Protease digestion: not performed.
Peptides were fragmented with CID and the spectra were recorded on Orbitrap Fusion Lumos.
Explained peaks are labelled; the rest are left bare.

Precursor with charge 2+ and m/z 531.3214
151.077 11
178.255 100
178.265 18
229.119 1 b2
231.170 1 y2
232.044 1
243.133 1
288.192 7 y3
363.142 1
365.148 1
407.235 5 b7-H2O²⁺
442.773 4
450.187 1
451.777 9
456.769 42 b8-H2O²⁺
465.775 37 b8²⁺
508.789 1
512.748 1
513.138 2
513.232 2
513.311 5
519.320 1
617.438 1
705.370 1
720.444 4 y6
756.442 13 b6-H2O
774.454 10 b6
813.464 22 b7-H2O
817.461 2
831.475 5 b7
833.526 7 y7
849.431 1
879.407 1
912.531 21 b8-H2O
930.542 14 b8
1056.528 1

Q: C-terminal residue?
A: L/I, that is, leucine or isoleucine.

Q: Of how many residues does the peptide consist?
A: 9 residues.

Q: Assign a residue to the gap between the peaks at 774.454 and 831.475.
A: gap=57.021; residue=glycine (G); residue mass=57.021

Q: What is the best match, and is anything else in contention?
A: EVIRYLGVL
Chance of being right: 0.99

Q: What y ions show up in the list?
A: y2, y3, y6 and y7.